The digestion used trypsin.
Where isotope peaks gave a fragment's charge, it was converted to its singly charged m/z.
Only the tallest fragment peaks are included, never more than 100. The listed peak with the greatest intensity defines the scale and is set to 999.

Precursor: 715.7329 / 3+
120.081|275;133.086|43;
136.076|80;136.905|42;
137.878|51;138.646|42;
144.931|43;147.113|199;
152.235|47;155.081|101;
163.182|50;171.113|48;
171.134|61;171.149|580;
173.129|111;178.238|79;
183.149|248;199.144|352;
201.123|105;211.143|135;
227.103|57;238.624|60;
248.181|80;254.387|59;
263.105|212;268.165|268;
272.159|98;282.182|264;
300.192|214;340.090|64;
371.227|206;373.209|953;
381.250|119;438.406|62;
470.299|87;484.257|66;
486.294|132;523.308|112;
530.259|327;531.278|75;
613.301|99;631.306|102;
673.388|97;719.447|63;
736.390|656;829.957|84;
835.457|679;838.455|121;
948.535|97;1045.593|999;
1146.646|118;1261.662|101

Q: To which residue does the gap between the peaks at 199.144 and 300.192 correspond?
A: The distance between the peaks is 101.048, which fits the residue mass of threonine (T), 101.048.

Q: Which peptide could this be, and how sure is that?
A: VVTVAPGIFDTPLVSYLPEK, 99%

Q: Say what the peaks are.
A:
120.081  F immonium
136.076  Y immonium
147.113  y1
155.081  int. PG
171.113  int. VA
171.149  a2
173.129  int. VT-CO
183.149  int. PL-CO
199.144  b2
201.123  int. VT
211.143  int. PL
227.103  int. PE
263.105  int. FD
268.165  int. VAP
272.159  int. TVA
282.182  b3-H2O
300.192  b3
371.227  int. VTVA
373.209  y3
381.250  b4-H2O
470.299  b5
486.294  y4
523.308  y9²⁺
530.259  int. PGIFD
631.306  int. PGIFDT
673.388  int. PLVSYL
719.447  b8-H2O
736.390  y6
835.457  y7
838.455  y15²⁺
948.535  y8
1045.593  y9
1146.646  y10
1261.662  y11